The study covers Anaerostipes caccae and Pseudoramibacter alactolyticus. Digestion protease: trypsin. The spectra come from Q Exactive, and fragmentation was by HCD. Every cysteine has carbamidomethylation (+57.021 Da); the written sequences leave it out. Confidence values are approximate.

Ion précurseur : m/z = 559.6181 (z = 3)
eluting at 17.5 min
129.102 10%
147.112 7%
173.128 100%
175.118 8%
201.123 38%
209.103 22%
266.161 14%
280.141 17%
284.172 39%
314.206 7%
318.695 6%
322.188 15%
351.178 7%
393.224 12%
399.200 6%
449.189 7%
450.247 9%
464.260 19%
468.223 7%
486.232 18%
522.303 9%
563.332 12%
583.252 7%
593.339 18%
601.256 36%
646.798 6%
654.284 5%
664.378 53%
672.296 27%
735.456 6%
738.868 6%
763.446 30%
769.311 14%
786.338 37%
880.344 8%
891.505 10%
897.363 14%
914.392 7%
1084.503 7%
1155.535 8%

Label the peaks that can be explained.
- y1 +K, 147.112
- y2 +H, 284.172
- y3 +D, 399.200
- y4 +S, 486.232
- y5 +D, 601.256
- y6 +A, 672.296
- y7 +N, 786.338
- y8 +Q, 914.392
- y10 +AV, 1084.503
- y11 +A, 1155.535
- y12^2 +H, 646.798
- y14^2 +LA, 738.868
- b2 +SL, 201.123
- b3 +L, 314.206
- b5 +AH, 522.303
- b6 +A, 593.339
- b7 +A, 664.378
- b8 +V, 763.446
- b9 +Q, 891.505
- y1-H2O, 129.102
- y2-H2O, 266.161
- y4-H2O, 468.223
- y5-H2O, 583.252
- y6-H2O, 654.284
- y7-NH3, 769.311
- y8-NH3, 897.363
- y8-NH3^2, 449.189
- a2, 173.128
- a8, 735.456
- int(AH), 209.103
- int(AHA), 280.141
- int(LAH), 322.188
- int(AHAA), 351.178
- int(LAHA), 393.224

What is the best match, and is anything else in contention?
SLLAHAAVQNADSDHK
Certainty: 0.99

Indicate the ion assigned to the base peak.
At m/z 173.128 the ion is a2, which denotes the first 2 residues (SL), charge 1+, minus CO.

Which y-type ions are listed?
y1, y2, y3, y4, y5, y6, y7, y8, y10, y11, y12 and y14.